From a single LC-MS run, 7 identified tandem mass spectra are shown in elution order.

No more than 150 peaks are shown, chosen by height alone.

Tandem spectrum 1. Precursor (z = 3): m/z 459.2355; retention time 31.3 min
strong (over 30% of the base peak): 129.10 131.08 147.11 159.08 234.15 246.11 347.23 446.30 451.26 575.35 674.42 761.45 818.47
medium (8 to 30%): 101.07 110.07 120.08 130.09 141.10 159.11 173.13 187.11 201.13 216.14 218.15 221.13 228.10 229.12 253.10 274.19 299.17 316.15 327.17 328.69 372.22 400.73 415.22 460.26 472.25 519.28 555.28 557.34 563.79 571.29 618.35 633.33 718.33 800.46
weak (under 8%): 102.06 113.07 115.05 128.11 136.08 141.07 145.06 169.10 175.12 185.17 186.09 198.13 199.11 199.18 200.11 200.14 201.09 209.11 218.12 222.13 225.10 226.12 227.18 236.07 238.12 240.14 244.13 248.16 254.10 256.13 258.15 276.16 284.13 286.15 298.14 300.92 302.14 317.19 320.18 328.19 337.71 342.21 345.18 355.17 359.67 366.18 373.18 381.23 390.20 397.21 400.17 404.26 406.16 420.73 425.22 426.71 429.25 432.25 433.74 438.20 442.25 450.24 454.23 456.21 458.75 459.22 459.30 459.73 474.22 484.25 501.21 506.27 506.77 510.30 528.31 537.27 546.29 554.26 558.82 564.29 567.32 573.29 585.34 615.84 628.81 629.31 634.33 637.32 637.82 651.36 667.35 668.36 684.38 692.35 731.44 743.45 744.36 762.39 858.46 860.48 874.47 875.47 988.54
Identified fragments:
147.11 y1
276.16 y2
390.20 y3
546.29 y5
633.33 y6
874.47 y8
506.27 y9^2+
563.79 y10^2+
637.32 y11^2+
501.21 b4
129.10 y1-H2O
130.09 y1-NH3
258.15 y2-H2O
373.18 y3-NH3
472.25 y4-NH3
744.36 y7-NH3
628.81 y11-NH3^2+
484.25 b9-H2O^2+
221.13 a2
101.07 Imm-Q
102.06 Imm-E
110.07 Imm-H
120.08 Imm-F
222.13 a2 13C
506.77 y9^2+ 13C
564.29 y10^2+ 13C
629.31 y11-NH3^2+ 13C
634.33 y6 13C
637.82 y11^2+ 13C
875.47 y8 13C
Proposed sequence: TFDHIQSGVNEK at M+1
Probability: 0.90
Not ruled out: -
Formula: C59H91N17O21; Backbone bonds with an ion: 9 of 11; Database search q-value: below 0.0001; Order not fixed by the main ion series: I5-Q6, G8-V9

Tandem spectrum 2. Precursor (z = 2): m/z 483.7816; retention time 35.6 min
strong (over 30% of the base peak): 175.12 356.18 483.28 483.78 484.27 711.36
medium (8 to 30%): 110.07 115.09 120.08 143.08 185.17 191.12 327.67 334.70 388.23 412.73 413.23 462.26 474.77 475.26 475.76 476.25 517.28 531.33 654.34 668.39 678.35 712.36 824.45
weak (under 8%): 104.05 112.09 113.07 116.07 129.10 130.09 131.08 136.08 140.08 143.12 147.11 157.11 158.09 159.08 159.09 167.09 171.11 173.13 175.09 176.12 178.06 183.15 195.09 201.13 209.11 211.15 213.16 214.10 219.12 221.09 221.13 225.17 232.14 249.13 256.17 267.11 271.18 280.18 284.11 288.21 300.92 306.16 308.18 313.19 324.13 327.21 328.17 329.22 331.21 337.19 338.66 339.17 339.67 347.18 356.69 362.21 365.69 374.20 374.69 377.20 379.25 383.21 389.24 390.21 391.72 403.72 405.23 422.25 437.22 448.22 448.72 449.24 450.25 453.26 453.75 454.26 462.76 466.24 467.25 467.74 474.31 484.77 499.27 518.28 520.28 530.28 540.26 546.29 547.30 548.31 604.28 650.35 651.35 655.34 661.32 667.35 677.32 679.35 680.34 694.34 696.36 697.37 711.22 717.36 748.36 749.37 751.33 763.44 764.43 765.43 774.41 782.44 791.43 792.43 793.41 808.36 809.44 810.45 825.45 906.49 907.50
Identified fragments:
175.12 y1
288.21 y2
696.36 y5
809.44 y6
547.30 b4
678.35 b5
791.43 b6
157.11 y1-H2O
158.09 y1-NH3
271.18 y2-NH3
530.28 b4-NH3
661.32 b5-NH3
774.41 b6-NH3
650.35 a5
763.44 a6
474.77 parent-NH3^2+
483.28 parent^2+
104.05 Imm-M
112.09 Imm-R-NH3
136.08 Imm-Y
176.12 y1 13C
483.78 parent^2+ 13C
484.27 parent^2+ 13C2
548.31 b4 13C
651.35 a5 13C
679.35 b5 13C
697.37 y5 13C
764.43 a6 13C
765.43 a6 13C2
792.43 b6 13C
810.45 y6 13C
Proposed sequence: RLYNMIR at M+1
Probability: 0.85
Not ruled out: -
Formula: C42H72N14O10S; Backbone bonds with an ion: 5 of 6; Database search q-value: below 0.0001; Order not fixed by the main ion series: Y3-N4

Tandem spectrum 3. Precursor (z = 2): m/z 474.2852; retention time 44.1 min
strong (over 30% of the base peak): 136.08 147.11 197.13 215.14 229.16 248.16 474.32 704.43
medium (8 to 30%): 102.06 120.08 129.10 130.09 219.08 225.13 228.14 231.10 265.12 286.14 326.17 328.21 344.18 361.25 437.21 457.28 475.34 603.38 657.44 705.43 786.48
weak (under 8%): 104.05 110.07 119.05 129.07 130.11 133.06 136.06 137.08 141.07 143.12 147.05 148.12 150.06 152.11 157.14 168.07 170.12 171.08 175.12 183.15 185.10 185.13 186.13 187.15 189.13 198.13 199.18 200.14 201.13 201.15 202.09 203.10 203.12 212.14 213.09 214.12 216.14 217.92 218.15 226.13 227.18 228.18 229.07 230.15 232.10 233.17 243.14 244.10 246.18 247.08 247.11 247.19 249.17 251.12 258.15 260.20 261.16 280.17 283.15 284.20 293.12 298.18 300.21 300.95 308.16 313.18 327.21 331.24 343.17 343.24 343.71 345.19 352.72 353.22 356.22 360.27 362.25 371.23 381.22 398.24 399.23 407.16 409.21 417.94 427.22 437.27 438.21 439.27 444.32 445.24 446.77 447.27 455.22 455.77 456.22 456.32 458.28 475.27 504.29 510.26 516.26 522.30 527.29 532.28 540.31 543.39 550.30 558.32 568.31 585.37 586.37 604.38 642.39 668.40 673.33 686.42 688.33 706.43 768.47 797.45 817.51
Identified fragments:
147.11 y1
248.16 y2
361.25 y3
603.38 y5
704.43 y6
352.72 y6^2+
817.51 y7
243.14 b2
344.18 b3
129.10 y1-H2O
130.09 y1-NH3
230.15 y2-H2O
343.24 y3-H2O
456.32 y4-H2O
229.16 y4-NH3^2+
585.37 y5-H2O
686.42 y6-H2O
343.71 y6-H2O^2+
225.13 b2-H2O
326.17 b3-H2O
455.22 b4-H2O
568.31 b5-H2O
102.06 a1
215.14 a2
199.18 int(IL-CO)
203.10 int(TE-CO)
213.09 int(TE-H2O)
227.18 int(IL)
231.10 int(TE)
356.22 int(EIL)
130.11 y1-H2O 13C
148.12 y1 13C
216.14 a2 13C
226.13 b2-H2O 13C
232.10 int(TE) 13C
249.17 y2 13C
345.19 b3 13C
353.22 y6^2+ 13C
362.25 y3 13C
456.22 b4-H2O 13C
586.37 y5-H2O 13C
604.38 y5 13C
705.43 y6 13C
706.43 y6 13C2
Proposed sequence: ELTEILTK at M+1
Probability: 0.98
Not ruled out: -
Formula: C42H75N9O15; Backbone bonds with an ion: 6 of 7; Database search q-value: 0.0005; Order not fixed by the main ion series: E4-I5

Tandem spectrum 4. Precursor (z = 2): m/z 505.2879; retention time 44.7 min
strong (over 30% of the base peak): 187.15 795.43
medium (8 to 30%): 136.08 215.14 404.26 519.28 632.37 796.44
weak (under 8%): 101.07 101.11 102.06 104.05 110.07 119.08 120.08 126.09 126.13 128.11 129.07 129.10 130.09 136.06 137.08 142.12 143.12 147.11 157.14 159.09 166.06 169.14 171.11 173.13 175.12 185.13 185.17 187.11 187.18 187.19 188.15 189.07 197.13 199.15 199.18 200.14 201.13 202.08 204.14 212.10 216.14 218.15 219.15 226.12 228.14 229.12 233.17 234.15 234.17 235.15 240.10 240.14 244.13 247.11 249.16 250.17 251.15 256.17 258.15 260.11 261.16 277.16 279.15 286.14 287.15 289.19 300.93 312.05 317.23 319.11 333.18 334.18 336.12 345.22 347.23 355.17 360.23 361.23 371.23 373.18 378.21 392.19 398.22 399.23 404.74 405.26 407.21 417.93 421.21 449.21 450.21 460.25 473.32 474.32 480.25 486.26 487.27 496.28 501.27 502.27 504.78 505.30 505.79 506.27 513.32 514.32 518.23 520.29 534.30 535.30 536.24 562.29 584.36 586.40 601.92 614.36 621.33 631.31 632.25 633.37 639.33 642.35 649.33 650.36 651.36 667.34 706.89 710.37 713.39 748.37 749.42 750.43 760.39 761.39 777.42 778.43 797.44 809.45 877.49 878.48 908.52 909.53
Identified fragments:
147.11 y1
234.15 y2
347.23 y3
404.26 y4
519.28 y5
632.37 y6
795.43 y7
398.22 y7^2+
908.52 y8
215.14 b2
378.21 b3
129.10 y1-H2O
130.09 y1-NH3
216.14 y2-H2O
501.27 y5-H2O
614.36 y6-H2O
777.42 y7-H2O
197.13 b2-H2O
187.15 a2
496.28 parent-H2O^2+
143.12 int(GL-CO)
171.11 int(GL)
173.13 int(LS-CO)
201.13 int(LS)
229.12 int(IN[+0.9840])
240.14 int(GLS-H2O)
249.16 int(IY-CO)
258.15 int(GLS)
277.16 int(IY)
286.14 int(IN[+0.9840]G)
373.18 int(N[+0.9840]GLS)
392.19 int(YIN[+0.9840])
399.23 int(IN[+0.9840]GL)
449.21 int(YIN[+0.9840]G)
101.11 Imm-K
136.08 Imm-Y
137.08 Imm-Y 13C
188.15 a2 13C
235.15 y2 13C
250.17 int(IY-CO) 13C
287.15 int(IN[+0.9840]G) 13C
405.26 y4 13C
450.21 int(YIN[+0.9840]G) 13C
502.27 y5-H2O 13C
520.29 y5 13C
633.37 y6 13C
778.43 y7-H2O 13C
796.44 y7 13C
797.44 y7 13C2
909.53 y8 13C
Proposed sequence: TIYIN[+0.9840]GLSK
Probability: 0.99
Not ruled out: -
Formula: C46H76N10O15; Backbone bonds with an ion: 8 of 8; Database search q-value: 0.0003; Order not fixed by the main ion series: none

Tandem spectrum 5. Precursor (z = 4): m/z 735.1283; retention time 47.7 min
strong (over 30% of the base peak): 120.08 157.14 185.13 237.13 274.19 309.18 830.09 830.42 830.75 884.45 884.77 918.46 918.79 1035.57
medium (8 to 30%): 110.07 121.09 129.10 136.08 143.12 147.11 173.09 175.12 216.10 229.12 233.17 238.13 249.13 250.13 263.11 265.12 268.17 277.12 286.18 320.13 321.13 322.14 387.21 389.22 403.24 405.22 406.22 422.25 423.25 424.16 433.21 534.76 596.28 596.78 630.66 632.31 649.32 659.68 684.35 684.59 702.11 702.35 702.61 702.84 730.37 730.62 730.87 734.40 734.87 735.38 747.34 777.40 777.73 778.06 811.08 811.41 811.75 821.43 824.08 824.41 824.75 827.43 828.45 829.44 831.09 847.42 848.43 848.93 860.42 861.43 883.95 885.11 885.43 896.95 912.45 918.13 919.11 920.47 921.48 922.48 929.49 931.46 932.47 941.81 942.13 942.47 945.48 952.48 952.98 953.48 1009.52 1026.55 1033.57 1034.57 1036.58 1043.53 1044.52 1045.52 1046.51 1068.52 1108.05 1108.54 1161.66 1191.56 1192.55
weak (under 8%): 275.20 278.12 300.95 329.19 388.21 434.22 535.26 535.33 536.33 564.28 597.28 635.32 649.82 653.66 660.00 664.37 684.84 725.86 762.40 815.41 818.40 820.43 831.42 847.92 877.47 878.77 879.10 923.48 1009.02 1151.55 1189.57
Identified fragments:
175.12 y1
274.19 y2
389.22 y3
632.31 y5
747.34 y6
860.42 y7
931.46 y8
1068.52 y9
534.76 y9^2+
649.32 y12^2+
433.21 y12^3+
762.40 y14^2+
883.95 y17^2+
952.48 y18^2+
635.32 y18^3+
1009.02 y19^2+
777.40 y22^3+
811.08 y23^3+
830.09 y24^3+
884.45 y25^3+
918.13 y26^3+
941.81 y27^3+
185.13 b2
286.18 b3
820.43 b16^2+
268.17 b3-H2O
157.14 a2
730.37 parent-H2O^4+
730.62 parent-NH3^4+
173.09 int(AT)
216.10 int(GTG)
229.12 int(DL)
237.13 int(TY-CO)
265.12 int(TY)
110.07 Imm-H
136.08 Imm-Y
238.13 int(TY-CO) 13C
275.20 y2 13C
535.26 y9^2+ 13C
649.82 y12^2+ 13C
730.87 parent-NH3^4+ 13C
777.73 y22^3+ 13C
778.06 y22^3+ 13C2
811.41 y23^3+ 13C
811.75 y23^3+ 13C2
830.42 y24^3+ 13C
830.75 y24^3+ 13C2
831.09 y24^3+ 13C3
861.43 y7 13C
918.46 y26^3+ 13C
918.79 y26^3+ 13C2
932.47 y8 13C
952.98 y18^2+ 13C
953.48 y18^2+ 13C2
1009.52 y19^2+ 13C
Proposed sequence: LATYGTGQQLHAGDLIGTAHAIDQDDVR at M+1
Probability: 0.99
Not ruled out: -
Formula: C125H198N38O44; Backbone bonds with an ion: 19 of 27; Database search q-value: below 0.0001; Order not fixed by the main ion series: G7-Q9, A12-D14, G17-A19, Q24-D25

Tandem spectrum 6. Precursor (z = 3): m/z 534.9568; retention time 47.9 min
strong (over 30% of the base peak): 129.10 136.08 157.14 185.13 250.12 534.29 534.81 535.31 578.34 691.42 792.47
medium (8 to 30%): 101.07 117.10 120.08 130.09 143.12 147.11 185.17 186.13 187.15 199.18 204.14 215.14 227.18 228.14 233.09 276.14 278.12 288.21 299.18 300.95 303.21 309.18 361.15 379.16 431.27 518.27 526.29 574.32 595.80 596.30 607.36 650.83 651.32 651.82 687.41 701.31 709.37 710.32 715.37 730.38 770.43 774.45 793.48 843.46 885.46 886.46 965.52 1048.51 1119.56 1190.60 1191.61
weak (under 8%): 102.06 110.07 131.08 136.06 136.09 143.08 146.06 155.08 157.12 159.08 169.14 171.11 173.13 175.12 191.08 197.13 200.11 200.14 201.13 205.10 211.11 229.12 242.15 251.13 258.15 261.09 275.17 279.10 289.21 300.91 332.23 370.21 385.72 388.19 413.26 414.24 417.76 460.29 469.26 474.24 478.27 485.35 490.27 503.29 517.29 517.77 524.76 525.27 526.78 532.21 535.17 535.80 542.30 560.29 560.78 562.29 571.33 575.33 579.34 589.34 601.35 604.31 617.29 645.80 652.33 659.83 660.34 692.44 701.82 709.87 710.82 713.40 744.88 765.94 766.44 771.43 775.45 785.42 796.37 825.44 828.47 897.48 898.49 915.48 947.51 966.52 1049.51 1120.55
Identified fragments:
147.11 y1
332.23 y3
460.29 y4
607.36 y5
770.43 y6
385.72 y6^2+
885.46 y7
1048.51 y8
524.76 y8^2+
1119.56 y9
560.29 y9^2+
1190.60 y10
595.80 y10^2+
659.83 y11^2+
709.37 y12^2+
744.88 y13^2+
185.13 b2
129.10 y1-H2O
130.09 y1-NH3
650.83 y11-H2O^2+
651.32 y11-NH3^2+
157.14 a2
299.18 int(AVQ)
370.21 int(AVQA)
101.07 Imm-Q
120.08 Imm-F
136.08 Imm-Y
525.27 y8^2+ 13C
596.30 y10^2+ 13C
651.82 y11-NH3^2+ 13C
652.33 y11-NH3^2+ 13C2
709.87 y12^2+ 13C
771.43 y6 13C
886.46 y7 13C
1049.51 y8 13C
1191.61 y10 13C
Proposed sequence: LAVQAAYDYFQGKK at M+1
Probability: 0.98
Not ruled out: -
Formula: C75H112N18O21; Backbone bonds with an ion: 12 of 13; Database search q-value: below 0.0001; Order not fixed by the main ion series: G12-K13

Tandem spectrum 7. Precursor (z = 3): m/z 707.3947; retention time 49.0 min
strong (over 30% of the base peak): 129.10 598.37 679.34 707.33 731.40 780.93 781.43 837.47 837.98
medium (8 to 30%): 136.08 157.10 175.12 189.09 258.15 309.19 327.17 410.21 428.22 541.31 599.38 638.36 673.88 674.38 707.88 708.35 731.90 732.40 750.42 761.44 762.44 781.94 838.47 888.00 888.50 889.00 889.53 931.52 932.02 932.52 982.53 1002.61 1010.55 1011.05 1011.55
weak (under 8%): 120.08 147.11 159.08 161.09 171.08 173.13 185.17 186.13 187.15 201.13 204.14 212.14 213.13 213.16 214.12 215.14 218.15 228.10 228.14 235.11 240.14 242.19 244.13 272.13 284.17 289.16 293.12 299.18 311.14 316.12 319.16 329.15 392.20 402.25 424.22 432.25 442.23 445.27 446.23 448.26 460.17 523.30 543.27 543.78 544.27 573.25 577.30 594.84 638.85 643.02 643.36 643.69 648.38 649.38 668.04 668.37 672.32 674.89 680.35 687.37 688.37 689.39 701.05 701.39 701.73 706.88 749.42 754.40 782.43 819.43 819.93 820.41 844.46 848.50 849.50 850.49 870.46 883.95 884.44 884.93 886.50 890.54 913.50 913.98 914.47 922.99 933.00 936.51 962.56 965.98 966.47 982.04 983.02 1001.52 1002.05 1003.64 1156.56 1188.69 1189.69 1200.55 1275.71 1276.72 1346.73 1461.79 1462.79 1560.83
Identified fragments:
175.12 y1
289.16 y2
402.25 y3
598.37 y5
761.44 y6
889.53 y7
1002.61 y8
1188.69 y10
594.84 y10^2+
1275.71 y11
638.36 y11^2+
673.88 y12^2+
1461.79 y13
731.40 y13^2+
780.93 y14^2+
837.47 y15^2+
888.00 y16^2+
931.52 y17^2+
982.04 y18^2+
1010.55 y19^2+
157.10 b2
258.15 b3
446.23 b5
844.46 b9
922.99 y17-NH3^2+
240.14 b3-H2O
327.17 b4-H2O
428.22 b5-H2O
541.31 b6-H2O
129.10 a2
701.05 parent-H2O^3+
159.08 int(GT)
161.09 int(TS-CO)
171.08 int(TS-H2O)
185.17 int(IV-CO)
187.15 int(TI-CO)
189.09 int(TS)
213.16 int(IV)
215.14 int(TI)
228.14 int(IN)
242.19 int(IK)
136.08 Imm-Y
599.38 y5 13C
674.38 y12^2+ 13C
674.89 y12^2+ 13C2
701.39 parent-H2O^3+ 13C
731.90 y13^2+ 13C
732.40 y13^2+ 13C2
762.44 y6 13C
781.43 y14^2+ 13C
781.94 y14^2+ 13C2
782.43 y14^2+ 13C3
837.98 y15^2+ 13C
838.47 y15^2+ 13C2
888.50 y16^2+ 13C
889.00 y16^2+ 13C2
890.54 y7 13C
932.02 y17^2+ 13C
932.52 y17^2+ 13C2
982.53 y18^2+ 13C
1011.05 y19^2+ 13C
1011.55 y19^2+ 13C2
1189.69 y10 13C
1276.72 y11 13C
1462.79 y13 13C
Proposed sequence: VGTSTIVDASGEIKYPVINR at M+1
Probability: 0.99
Not ruled out: -
Formula: C93H155N25O31; Backbone bonds with an ion: 17 of 19; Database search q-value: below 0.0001; Order not fixed by the main ion series: G11-E12, P16-V17

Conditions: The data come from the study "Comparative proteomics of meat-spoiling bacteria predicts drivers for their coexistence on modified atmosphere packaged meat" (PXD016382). Recorded for this sample: material: bacterial cells; medium: meat simulation medium; time: exponential growth phase. The proteins were cleaved with trypsin. Instrument = Q Exactive HF-X; fragmentation = HCD.